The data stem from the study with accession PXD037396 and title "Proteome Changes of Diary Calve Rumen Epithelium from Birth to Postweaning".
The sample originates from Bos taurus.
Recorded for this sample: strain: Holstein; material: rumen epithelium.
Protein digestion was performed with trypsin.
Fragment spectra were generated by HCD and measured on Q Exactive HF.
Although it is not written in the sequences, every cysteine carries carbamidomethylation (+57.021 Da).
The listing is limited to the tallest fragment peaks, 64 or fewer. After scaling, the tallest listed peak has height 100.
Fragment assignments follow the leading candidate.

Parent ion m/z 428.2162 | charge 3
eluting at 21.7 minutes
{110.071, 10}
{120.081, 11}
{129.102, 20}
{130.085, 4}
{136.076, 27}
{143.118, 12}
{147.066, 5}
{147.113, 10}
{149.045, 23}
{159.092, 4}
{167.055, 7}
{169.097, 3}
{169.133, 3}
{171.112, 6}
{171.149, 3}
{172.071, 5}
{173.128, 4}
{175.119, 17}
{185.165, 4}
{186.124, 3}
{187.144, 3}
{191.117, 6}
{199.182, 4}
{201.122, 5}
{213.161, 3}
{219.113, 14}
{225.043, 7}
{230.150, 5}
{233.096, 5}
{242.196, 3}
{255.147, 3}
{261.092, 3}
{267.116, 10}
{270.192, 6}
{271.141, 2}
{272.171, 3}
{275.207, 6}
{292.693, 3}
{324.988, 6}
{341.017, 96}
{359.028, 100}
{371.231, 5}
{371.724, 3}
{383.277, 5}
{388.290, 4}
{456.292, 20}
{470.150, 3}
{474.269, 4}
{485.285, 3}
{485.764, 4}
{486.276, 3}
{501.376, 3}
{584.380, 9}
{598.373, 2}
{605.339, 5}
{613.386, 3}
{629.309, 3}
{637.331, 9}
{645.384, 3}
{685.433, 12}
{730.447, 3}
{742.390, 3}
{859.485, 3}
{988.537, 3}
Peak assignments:
147.113 y(1)
275.207 y(2)
388.290 y(3)
501.376 y(4)
730.447 y(6)
859.485 y(7)
988.537 y(8)
129.102 y(1)-H2O
130.085 y(1)-NH3
485.764 y(8)-H2O^2
267.116 a(2)
136.076 immonium Y
First choice: YMEENDLLKK [90%]
Mods: none; Molecular formula: C56H91N13O19S; Theoretical neutral mass: 1281.6275 Da; Mass error: -0.6 ppm; Measured neutral mass: 1281.627 Da; Residues the ladder does not order: Y1-M2, N5-D6